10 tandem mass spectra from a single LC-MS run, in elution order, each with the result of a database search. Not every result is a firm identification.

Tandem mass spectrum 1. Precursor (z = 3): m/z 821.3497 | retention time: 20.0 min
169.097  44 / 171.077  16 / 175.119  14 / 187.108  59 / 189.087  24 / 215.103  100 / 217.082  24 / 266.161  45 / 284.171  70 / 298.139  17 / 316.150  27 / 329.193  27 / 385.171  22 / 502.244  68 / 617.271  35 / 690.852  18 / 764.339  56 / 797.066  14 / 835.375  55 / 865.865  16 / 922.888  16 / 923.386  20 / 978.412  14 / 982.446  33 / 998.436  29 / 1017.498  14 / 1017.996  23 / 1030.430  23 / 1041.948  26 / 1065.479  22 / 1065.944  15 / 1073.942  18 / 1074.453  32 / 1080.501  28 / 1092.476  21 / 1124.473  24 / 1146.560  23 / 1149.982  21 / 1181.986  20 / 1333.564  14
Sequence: VDTSSQNSRNEDM[+15.9949]FAFDSMHK (prob. 99%)
Error: -0.1 ppm
Share of listed intensity explained: 79%
Protein: Outer membrane protein (VSAL_I1132, B6EJ86)
Taxon: Aliivibrio salmonicida
Order not shown by the fragments: S5-Q6, S8-D12, S18-M19, H20-K21
Fragment annotation: 171.077 (int(TS-H2O)), 187.108 (a2), 189.087 (int(TS)), 215.103 (b2), 217.082 (int(DT)), 266.161 (y2-H2O), 284.171 (y2), 298.139 (b3-H2O), 316.150 (b3), 385.171 (b4-H2O), 502.244 (y4), 617.271 (y5), 764.339 (y6), 835.375 (y7), 865.865 (y14^2), 922.888 (y15^2), 923.386 (b16^2), 978.412 (y16-NH3^2), 982.446 (y8), 998.436 (y17-CH4SO^2), 1030.430 (y17^2), 1041.948 (y18-CH4SO^2), 1065.479 (y9-CH4SO), 1073.942 (y18^2), 1092.476 (y19-CH4SO^2), 1124.473 (y19^2), 1149.982 (y20-CH4SO^2), 1181.986 (y20^2), 1333.564 (b12)

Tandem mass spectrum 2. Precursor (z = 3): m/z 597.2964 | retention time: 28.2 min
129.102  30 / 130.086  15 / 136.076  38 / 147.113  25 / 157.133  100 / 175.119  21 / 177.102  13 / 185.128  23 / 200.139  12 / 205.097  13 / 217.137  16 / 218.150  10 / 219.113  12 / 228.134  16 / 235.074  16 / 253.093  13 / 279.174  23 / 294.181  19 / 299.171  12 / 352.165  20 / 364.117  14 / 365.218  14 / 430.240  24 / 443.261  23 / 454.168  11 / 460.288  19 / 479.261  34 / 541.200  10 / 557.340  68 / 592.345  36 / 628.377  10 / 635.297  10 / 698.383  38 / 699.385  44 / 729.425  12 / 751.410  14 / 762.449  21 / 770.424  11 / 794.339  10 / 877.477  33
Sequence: AINSHDSSTN[+0.9840]GLINAFK (prob. 99%)
Error: +1.7 ppm
Share of listed intensity explained: 42%
Protein: Glucose-6-phosphate isomerase (pgi, B6ELK8)
Taxon: Aliivibrio salmonicida
Order not shown by the fragments: A1-I2, S4-T9, G11-L12
Fragment annotation: 129.102 (y1-H2O), 130.086 (y1-NH3), 147.113 (y1), 157.133 (a2), 185.128 (b2), 294.181 (y2), 299.171 (b3), 365.218 (y3), 454.168 (int(NSHD)), 479.261 (y4), 592.345 (y5), 762.449 (y7), 794.339 (b8-H2O), 877.477 (y8)

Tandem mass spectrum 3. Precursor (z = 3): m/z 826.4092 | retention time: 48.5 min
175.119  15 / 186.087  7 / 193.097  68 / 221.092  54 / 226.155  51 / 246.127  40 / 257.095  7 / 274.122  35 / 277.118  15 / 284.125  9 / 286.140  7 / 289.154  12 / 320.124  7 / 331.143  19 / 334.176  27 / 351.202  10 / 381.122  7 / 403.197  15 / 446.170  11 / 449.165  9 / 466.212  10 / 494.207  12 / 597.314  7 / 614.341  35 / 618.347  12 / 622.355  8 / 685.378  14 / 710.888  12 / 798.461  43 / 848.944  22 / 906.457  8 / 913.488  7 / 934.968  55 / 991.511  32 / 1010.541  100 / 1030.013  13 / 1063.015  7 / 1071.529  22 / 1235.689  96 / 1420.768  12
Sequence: GYIC[+57.0215]LGDFEGQPKPDLAPWGVR at M+2 (prob. 99%)
Share of listed intensity explained: 92%
Protein: Uncharacterized protein (VSAL_I1432, B6EKU4)
Taxon: Aliivibrio salmonicida
Order not shown by the fragments: G1-Y2, F8-E9, G10-Q11, P12-K13, P18-V21
Fragment annotation: 175.119 (y1), 186.087 (int(GQ)), 193.097 (a2), 221.092 (b2), 226.155 (int(PK)), 246.127 (int(IC[+57.0215]-CO)), 274.122 (int(IC[+57.0215])), 277.118 (int(FE)), 286.140 (int(LGD)), 320.124 (int(GDF)), 331.143 (int(C[+57.0215]LG)), 334.176 (b3), 446.170 (int(C[+57.0215]LGD)), 449.165 (int(GDFE)), 466.212 (a4), 494.207 (b4), 597.314 (y5-NH3), 614.341 (y5), 618.347 (y11^2), 622.355 (int(PKPDLA)), 685.378 (y6), 710.888 (y13^2), 798.461 (y7), 848.944 (y15^2), 906.457 (y16^2), 913.488 (y8), 934.968 (y17^2), 991.511 (y18^2), 1010.541 (y9), 1063.015 (y19-NH3^2), 1071.529 (y19^2), 1235.689 (y11), 1420.768 (y13)

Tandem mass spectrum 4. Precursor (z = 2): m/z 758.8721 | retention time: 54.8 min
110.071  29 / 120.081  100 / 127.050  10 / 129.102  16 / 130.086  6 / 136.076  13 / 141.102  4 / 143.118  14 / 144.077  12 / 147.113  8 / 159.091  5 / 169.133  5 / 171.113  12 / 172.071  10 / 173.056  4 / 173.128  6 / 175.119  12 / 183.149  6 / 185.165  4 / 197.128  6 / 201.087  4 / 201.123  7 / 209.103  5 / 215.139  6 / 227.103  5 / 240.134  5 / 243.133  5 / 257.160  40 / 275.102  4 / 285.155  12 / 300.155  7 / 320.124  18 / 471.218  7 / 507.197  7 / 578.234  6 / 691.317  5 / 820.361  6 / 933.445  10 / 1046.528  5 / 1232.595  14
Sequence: [+57.0215]-NIGEILELAGC[+57.0215]DR (prob. 85%)
Error: -3.6 ppm
Share of listed intensity explained: 33%
Protein: Transaldolase (tal, B6ERE2)
Taxon: Aliivibrio salmonicida
Order not shown by the fragments: G3-E4, G10-D12
Fragment annotation: 144.077 (a1), 172.071 (b1), 175.119 (y1), 257.160 (a2), 285.155 (b2), 300.155 (int(IGE)), 471.218 (b4), 507.197 (y4), 578.234 (y5), 691.317 (y6), 820.361 (y7), 933.445 (y8), 1046.528 (y9), 1232.595 (y11)

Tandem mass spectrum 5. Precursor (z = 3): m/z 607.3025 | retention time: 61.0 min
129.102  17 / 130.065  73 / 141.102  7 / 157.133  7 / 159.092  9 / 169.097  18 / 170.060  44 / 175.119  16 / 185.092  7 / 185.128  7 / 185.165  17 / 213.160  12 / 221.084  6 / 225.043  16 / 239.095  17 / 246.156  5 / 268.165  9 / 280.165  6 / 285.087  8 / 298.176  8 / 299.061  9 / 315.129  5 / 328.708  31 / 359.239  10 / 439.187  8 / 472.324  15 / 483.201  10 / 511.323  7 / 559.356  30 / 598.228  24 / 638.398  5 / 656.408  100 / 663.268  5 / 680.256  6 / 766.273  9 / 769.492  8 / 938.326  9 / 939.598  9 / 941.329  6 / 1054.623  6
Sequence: IVAQDWDGIIPSLLAR with an iron(III) ion in place of three protons (+52.911 Da) (unlocalised) (prob. 90%)
Protein: Arginine/ornithine periplasmic binding protein-dependent transporter (aotJ, B6EH61)
Taxon: Aliivibrio salmonicida
Fragment annotation: 157.133 (int(LA-CO)), 159.092 (immonium W), 175.119 (y1), 185.092 (int(PS)), 185.128 (int(LA)), 185.165 (a2), 213.160 (b2), 246.156 (y2), 280.165 (int(IPS-H2O)), 298.176 (int(IPS)), 328.708 (y6^2), 359.239 (y3), 472.324 (y4), 559.356 (y5), 638.398 (y6-H2O), 656.408 (y6), 766.273 (b6), 769.492 (y7), 938.326 (b8), 939.598 (y9), 1054.623 (y10)

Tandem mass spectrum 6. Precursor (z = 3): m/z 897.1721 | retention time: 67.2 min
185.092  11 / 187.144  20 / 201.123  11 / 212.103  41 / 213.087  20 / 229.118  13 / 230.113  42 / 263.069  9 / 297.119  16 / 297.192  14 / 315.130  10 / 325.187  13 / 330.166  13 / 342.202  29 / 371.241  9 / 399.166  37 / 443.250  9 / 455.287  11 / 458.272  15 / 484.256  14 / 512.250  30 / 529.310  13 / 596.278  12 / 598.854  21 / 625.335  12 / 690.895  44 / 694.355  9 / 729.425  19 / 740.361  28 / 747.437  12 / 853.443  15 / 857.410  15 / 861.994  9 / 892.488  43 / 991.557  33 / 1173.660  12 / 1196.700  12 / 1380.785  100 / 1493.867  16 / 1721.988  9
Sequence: AASLPDWLIDIIPSPSDLGRPTIIK at M+1 (prob. 90%)
Share of listed intensity explained: 66%
Protein: Plasmid partition protein B (VSAL_p840_41, B6ET12)
Taxon: Aliivibrio salmonicida
Order not shown by the fragments: A1-S3, P5-I9, D10-I11, P13-S14, P15-T22, I23-K25
Fragment annotation: 185.092 (int(PS)), 187.144 (y3^2), 201.123 (int(SL)), 212.103 (b3-H2O), 213.087 (int(PD)), 229.118 (int(ID)), 230.113 (b3), 325.187 (b4-H2O), 342.202 (int(LID)), 399.166 (int(PDW)), 455.287 (int(LIDI)), 512.250 (int(LPDW)), 598.854 (y11^2), 625.335 (int(PDWLI)), 690.895 (y13^2), 740.361 (int(PDWLID)), 747.437 (y14^2), 1173.660 (y21^2), 1196.700 (y11), 1380.785 (y13), 1493.867 (y14), 1721.988 (y16)

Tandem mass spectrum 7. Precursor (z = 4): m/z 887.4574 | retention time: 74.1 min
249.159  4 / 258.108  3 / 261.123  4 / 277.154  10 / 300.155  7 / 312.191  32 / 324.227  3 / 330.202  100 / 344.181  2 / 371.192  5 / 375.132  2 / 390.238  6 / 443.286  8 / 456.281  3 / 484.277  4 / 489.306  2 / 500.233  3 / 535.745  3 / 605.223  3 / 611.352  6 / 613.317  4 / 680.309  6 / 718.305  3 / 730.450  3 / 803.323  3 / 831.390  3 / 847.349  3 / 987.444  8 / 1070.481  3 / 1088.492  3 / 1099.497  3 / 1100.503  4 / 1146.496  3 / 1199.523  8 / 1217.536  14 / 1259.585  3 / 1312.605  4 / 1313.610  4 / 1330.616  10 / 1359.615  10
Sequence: LYIVQIDVGEQSLQTVTSLVPYYTEEELMGK at M+1 (prob. 60%)
Fragment annotation: 249.159 (a2), 277.154 (b2), 390.238 (b3), 489.306 (b4), 680.309 (y11^2), 730.450 (b6), 1099.497 (y9), 1100.503 (y9 M+1), 1359.615 (y11)

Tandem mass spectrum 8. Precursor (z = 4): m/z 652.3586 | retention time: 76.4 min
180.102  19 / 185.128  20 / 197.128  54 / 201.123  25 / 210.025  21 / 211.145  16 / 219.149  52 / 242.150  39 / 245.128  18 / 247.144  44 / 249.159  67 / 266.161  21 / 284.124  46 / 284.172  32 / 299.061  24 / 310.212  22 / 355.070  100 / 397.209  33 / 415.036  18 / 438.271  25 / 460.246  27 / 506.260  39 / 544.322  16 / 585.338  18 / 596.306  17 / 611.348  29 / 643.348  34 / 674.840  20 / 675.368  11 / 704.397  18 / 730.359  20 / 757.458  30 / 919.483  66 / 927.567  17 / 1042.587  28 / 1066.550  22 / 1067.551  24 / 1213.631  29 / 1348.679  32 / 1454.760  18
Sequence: FVLPGELAGAPVLQFFPFMFLHK at M+1 (prob. 90%)
Share of listed intensity explained: 48%
Protein: ATPase (VSAL_II0484, B6ERA7)
Taxon: Aliivibrio salmonicida
Order not shown by the fragments: F1-V2, L3-E6, L7-V12, L13-Q14, P17-F18, F20-L21, H22-K23
Fragment annotation: 219.149 (a2), 242.150 (int(LAG)), 247.144 (b2), 266.161 (y2-H2O), 284.124 (int(PGE)), 284.172 (y2), 310.212 (int(VLP)), 397.209 (int(LPGE)), 438.271 (int(PVLQ)), 460.246 (y7^2), 544.322 (y4), 585.338 (int(PVLQF)), 643.348 (b6), 675.368 (y5), 919.483 (y7), 1066.550 (y8), 1067.551 (y8 M+1), 1213.631 (y9), 1454.760 (y11)

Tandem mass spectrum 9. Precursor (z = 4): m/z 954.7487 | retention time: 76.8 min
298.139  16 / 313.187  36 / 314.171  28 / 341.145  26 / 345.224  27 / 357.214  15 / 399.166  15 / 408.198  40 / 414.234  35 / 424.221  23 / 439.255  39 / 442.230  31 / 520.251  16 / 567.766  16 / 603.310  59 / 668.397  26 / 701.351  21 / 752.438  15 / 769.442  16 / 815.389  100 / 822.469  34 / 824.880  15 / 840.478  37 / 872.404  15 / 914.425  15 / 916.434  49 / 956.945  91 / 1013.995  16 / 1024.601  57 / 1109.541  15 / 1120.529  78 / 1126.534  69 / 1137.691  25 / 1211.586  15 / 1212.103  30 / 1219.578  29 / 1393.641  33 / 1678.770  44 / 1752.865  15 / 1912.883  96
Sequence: AGIAEILTAIAILQANPEIPHGDIC[+57.0215]IGFTPDEEIGR at M+1 (prob. 80%); AGIAEILTAIAILQAN[+0.9840]PEIPHGDIC[+57.0215]IGFTPDEEIGR (prob. 5%)
The 1 Da shift has two readings: isotope or deamidation.
Protein: Peptidase T (pepT, B6ER23)
Taxon: Aliivibrio salmonicida
Fragment annotation (top candidate): 313.187 (b4), 314.171 (int(IAE)), 341.145 (int(NPE)), 345.224 (y3), 357.214 (int(TAIA)), 408.198 (y7^2), 414.234 (a5), 424.221 (b5-H2O), 442.230 (b5), 520.251 (int(PHGDI)), 603.310 (y5), 668.397 (b7), 769.442 (b8), 815.389 (y7), 822.469 (b9-H2O), 840.478 (b9), 916.434 (y8), 956.945 (y17^2), 1024.601 (b11), 1120.529 (y10), 1126.534 (y20^2), 1137.691 (b12), 1393.641 (y12), 1678.770 (y15), 1912.883 (y17)

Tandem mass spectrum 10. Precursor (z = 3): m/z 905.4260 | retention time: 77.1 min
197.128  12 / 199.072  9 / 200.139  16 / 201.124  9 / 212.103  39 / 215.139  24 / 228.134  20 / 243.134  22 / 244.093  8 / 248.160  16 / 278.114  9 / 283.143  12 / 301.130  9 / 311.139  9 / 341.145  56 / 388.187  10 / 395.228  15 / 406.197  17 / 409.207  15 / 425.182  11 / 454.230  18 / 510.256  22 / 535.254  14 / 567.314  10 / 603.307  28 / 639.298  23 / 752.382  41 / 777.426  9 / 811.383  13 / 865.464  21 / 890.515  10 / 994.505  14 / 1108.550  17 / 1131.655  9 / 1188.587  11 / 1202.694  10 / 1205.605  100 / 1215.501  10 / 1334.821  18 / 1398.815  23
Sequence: ELYFYN[+0.9840]WSEYIPNEILEDFTK (prob. 70%); ELYFYNWSEYIPNEILEDFTK at M+1 (prob. 20%)
The 1 Da shift has two readings: isotope or deamidation.
Protein: Putrescine-binding periplasmic protein (potD, B6ELV1)
Taxon: Aliivibrio salmonicida
Fragment annotation (top candidate): 212.103 (int(PN)), 215.139 (a2), 243.134 (b2), 244.093 (int(NE)), 248.160 (y2), 283.143 (int(YF-CO)), 311.139 (int(YF)), 341.145 (int(PNE)), 388.187 (b3-H2O), 395.228 (y3), 406.197 (b3), 454.230 (int(IPNE)), 510.256 (y4), 535.254 (b4-H2O), 567.314 (int(PNEIL)), 603.307 (y10^2), 639.298 (y5), 752.382 (y6), 865.464 (y7), 994.505 (y8), 1108.550 (y9), 1188.587 (y10-NH3), 1205.605 (y10), 1215.501 (b9-H2O)

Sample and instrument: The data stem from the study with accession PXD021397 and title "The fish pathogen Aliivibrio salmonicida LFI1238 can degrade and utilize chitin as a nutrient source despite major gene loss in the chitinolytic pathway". Origin (species): Aliivibrio salmonicida LFI1238. Conditions of this sample: strain: LFI1238; medium: minimal medium with 1% beta-chitin as sole carbon source; time: mid-exponential phase. The protein sample was treated with trypsin for digestion. The peptide ions were fragmented by HCD; the mass spectrometer was Q Exactive.